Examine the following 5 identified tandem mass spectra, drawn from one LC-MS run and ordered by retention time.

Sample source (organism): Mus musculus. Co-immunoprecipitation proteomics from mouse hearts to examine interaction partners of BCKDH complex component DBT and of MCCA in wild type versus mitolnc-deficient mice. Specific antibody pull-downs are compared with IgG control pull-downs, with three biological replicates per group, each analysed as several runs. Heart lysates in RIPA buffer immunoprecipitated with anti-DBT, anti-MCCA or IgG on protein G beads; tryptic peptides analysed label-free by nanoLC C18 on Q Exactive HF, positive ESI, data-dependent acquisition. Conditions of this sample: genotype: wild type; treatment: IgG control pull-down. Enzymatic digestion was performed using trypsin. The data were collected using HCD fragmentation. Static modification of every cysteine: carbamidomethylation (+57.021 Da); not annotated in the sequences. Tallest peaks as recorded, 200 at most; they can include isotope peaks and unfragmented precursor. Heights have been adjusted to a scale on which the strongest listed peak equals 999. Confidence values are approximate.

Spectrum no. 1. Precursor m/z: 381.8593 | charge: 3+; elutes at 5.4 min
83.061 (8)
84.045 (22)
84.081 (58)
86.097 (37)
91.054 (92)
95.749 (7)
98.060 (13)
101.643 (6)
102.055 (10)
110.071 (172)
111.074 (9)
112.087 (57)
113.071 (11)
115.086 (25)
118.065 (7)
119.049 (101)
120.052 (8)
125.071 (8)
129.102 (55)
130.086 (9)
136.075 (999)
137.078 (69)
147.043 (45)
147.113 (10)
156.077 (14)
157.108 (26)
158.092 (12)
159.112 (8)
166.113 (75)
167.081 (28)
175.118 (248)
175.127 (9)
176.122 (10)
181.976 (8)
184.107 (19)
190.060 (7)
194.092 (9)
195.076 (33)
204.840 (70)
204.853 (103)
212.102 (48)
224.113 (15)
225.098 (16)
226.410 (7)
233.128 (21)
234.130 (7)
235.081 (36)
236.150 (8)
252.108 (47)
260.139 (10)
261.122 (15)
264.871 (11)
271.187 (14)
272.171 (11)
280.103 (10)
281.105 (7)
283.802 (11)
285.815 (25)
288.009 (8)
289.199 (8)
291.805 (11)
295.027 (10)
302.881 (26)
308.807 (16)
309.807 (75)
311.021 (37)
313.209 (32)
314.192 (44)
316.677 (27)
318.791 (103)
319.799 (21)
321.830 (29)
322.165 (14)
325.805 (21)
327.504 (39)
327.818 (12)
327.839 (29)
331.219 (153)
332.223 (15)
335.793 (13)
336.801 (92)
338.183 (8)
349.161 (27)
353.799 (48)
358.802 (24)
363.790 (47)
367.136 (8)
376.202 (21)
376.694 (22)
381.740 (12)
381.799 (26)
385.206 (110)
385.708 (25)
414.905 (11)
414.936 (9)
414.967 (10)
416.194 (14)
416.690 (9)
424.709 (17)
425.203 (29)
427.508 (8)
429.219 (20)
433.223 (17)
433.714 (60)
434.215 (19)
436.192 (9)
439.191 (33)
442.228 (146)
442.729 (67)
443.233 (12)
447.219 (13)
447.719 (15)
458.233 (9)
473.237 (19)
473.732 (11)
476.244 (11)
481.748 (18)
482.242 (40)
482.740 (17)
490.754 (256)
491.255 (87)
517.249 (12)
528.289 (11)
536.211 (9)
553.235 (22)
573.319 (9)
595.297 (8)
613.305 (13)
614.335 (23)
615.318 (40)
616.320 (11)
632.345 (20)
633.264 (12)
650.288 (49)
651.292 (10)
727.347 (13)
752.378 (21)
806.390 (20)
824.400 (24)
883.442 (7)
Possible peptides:
- YPNHSVDRR (almost certain, 99%)
Marked peaks:
110.071 imm(H)
111.074 imm(H) M+1
112.087 imm(R-NH3)
136.075 imm(Y)
137.078 imm(Y) M+1
157.108 y1-H2O
158.092 y1-NH3
166.113 y2^2
175.118 y1
176.122 y1 M+1
184.107 internal PN-CO
212.102 internal PN
224.113 internal NH-CO
225.098 internal HS
233.128 a2
234.130 a2 M+1
252.108 internal NH
261.122 b2
313.209 y2-H2O
314.192 y2-NH3
316.677 y5^2
327.504 y8^3
327.839 y8^3 M+1
331.219 y2
332.223 y2 M+1
349.161 internal PNH
376.202 y6-H2O^2
376.694 y6-NH3^2
385.206 y6^2
385.708 y6^2 M+1
429.219 y3-NH3
433.223 y7-H2O^2
433.714 y7-NH3^2
434.215 y7-NH3^2 M+1
436.192 internal PNHS
439.191 internal HSVD
442.228 y7^2
442.729 y7^2 M+1
443.233 y7^2 M+2
458.233 internal SVDR
481.748 y8-H2O^2
482.242 y8-NH3^2
482.740 y8-NH3^2 M+1
490.754 y8^2
491.255 y8^2 M+1
528.289 y4-NH3
614.335 y5-H2O
615.318 y5-NH3
616.320 y5-NH3 M+1
632.345 y5
650.288 internal PNHSVD
651.292 internal PNHSVD M+1
752.378 y6-NH3
883.442 y7

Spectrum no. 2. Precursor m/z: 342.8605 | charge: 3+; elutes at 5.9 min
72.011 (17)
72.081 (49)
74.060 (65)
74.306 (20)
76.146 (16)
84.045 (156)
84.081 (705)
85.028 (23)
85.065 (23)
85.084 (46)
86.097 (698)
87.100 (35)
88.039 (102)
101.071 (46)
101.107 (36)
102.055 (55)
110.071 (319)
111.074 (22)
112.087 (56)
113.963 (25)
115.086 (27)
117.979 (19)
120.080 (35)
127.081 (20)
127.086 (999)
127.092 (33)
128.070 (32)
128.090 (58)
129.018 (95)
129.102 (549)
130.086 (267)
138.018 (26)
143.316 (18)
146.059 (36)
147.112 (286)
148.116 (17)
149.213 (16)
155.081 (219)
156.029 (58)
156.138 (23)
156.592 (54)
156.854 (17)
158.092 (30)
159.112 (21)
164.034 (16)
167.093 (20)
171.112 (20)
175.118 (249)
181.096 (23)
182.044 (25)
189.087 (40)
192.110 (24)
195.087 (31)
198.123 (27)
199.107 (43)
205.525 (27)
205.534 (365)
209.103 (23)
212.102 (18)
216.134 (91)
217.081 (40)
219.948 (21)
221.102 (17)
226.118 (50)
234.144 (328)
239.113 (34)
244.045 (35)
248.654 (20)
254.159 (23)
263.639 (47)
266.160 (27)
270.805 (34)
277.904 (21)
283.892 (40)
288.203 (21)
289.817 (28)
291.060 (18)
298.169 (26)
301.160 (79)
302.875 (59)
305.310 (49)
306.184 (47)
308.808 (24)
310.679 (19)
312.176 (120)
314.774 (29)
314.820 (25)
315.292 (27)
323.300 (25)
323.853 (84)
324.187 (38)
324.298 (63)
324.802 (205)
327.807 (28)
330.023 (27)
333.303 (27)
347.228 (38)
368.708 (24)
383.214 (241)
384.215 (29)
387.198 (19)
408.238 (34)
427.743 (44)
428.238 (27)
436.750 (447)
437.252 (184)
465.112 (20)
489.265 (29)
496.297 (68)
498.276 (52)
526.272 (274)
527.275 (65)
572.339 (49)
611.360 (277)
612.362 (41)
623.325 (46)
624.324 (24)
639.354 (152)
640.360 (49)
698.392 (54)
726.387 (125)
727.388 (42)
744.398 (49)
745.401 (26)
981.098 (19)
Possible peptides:
- GPGSRPQISK (almost certain, 99%)
Marked peaks:
74.060 y1^2
84.045 imm(Q-NH3)
84.081 imm(K-NH3)
85.084 imm(K-NH3) M+1
86.097 imm(L/I)
87.100 imm(L/I) M+1
101.071 imm(Q)
101.107 imm(K)
112.087 imm(R-NH3)
127.086 a2
128.090 a2 M+1
129.102 y1-H2O
130.086 y1-NH3
147.112 y1
148.116 y1 M+1
155.081 b2
212.102 b3
216.134 y2-H2O
234.144 y2
301.160 internal GSR
323.853 y9^3
324.187 y9^3 M+1
347.228 y3
408.238 y7^2
427.743 y8-H2O^2
428.238 y8-NH3^2
436.750 y8^2
437.252 y8^2 M+1
572.339 y5
623.325 internal PGSRPQ
624.324 internal PGSRPQ M+1

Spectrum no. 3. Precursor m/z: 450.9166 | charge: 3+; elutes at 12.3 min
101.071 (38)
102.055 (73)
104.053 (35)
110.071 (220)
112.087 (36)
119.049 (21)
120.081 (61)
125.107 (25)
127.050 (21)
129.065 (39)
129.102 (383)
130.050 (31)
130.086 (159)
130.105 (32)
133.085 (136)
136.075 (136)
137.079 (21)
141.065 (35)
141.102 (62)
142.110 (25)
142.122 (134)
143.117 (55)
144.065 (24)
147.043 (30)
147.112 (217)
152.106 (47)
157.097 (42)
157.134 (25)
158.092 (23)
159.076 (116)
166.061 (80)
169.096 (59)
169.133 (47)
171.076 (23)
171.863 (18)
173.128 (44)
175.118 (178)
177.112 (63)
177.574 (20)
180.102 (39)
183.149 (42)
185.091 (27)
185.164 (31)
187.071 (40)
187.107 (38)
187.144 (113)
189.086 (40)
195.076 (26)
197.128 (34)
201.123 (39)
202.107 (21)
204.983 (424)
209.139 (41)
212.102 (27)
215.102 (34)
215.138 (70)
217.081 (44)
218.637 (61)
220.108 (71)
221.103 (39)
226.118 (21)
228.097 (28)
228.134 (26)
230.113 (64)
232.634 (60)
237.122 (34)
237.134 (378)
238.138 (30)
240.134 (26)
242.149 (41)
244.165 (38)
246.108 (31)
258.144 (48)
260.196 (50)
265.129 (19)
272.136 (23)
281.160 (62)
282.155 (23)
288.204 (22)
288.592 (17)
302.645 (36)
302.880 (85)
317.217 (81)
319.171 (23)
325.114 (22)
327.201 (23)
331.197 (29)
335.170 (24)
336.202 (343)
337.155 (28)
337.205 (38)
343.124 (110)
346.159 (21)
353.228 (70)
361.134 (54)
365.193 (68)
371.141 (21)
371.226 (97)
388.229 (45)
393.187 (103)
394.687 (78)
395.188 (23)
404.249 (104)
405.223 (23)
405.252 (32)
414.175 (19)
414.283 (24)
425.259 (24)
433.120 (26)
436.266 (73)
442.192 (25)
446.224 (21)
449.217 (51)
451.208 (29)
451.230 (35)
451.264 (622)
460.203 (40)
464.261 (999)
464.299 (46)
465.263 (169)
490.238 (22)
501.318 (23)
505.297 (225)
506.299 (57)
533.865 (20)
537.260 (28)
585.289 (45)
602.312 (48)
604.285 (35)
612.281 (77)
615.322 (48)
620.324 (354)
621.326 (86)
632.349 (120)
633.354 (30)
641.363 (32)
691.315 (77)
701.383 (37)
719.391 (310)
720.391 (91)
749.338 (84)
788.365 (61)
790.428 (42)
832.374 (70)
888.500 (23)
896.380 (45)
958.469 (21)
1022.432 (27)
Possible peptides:
- VHVQPAVDTSGIK (almost certain, 99%)
Marked peaks:
101.071 imm(Q)
110.071 imm(H)
129.102 y1-H2O
130.086 y1-NH3
130.105 y1-H2O M+1
141.102 internal PA-CO
147.112 y1
169.096 internal PA
171.076 internal TS-H2O
187.107 internal VD-CO
189.086 internal TS
209.139 a2
215.102 internal VD
217.081 internal DT
226.118 internal QP
228.097 internal TSG-H2O
228.134 internal VQ
232.634 b4^2
237.134 b2
238.138 b2 M+1
240.134 internal SGI-H2O
246.108 internal TSG
258.144 internal SGI
260.196 y2
281.160 b5^2
317.217 y3
336.202 b3
337.205 b3 M+1
361.134 internal DTSG
365.193 internal HVQ
404.249 y4
405.252 y4 M+1
436.266 a4
464.261 b4
465.263 b4 M+1
505.297 y5
506.299 y5 M+1
602.312 y6-H2O
615.322 b6-NH3
620.324 y6
621.326 y6 M+1
632.349 b6
633.354 b6 M+1
701.383 y7-H2O
719.391 y7
720.391 y7 M+1
790.428 y8

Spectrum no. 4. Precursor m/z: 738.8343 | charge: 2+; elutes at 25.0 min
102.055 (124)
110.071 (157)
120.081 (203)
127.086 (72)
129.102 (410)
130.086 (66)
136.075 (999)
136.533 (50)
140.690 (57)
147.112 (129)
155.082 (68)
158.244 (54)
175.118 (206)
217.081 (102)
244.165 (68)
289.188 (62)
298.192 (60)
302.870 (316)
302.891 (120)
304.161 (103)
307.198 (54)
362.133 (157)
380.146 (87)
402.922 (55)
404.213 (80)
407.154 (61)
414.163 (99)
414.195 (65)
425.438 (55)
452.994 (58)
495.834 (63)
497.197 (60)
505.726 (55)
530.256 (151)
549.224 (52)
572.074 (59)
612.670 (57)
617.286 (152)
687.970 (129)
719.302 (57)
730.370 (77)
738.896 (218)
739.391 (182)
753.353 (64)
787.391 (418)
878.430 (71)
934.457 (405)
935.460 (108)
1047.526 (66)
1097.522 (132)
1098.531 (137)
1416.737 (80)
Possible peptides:
- ESYYFGLSPEER (almost certain, 99%)
Marked peaks:
102.055 a1
120.081 imm(F)
136.075 imm(Y)
175.118 y1
217.081 b2
304.161 y2
362.133 b3-H2O
380.146 b3
414.163 internal SYY
530.256 y4
617.286 y5
730.370 y6
787.391 y7
934.457 y8
935.460 y8 M+1
1097.522 y9
1098.531 y9 M+1

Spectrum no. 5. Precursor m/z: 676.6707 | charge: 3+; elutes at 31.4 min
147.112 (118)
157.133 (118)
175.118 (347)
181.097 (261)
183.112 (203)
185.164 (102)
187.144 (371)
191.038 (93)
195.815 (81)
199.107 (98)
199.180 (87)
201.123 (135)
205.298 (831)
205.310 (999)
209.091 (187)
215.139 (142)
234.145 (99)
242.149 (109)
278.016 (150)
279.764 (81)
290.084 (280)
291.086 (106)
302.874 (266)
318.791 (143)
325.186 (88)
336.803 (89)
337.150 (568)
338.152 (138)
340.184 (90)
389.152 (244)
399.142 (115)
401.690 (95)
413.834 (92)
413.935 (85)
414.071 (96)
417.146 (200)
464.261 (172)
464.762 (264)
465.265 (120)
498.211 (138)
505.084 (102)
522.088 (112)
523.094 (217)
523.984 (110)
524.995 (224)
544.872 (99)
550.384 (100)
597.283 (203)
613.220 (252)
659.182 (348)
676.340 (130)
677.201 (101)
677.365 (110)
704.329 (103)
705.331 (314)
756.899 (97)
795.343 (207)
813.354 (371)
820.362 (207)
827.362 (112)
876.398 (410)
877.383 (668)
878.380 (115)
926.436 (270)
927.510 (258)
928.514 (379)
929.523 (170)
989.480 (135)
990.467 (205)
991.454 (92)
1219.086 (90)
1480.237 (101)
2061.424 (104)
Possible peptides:
- THCVVSELIIGNGYYFR (almost certain, 99%)
Marked peaks:
175.118 y1
399.142 b3
498.211 b4
597.283 b5
705.331 y5
756.899 y13-H2O^2
795.343 b7-H2O
813.354 b7
876.398 y7
926.436 b8
989.480 y8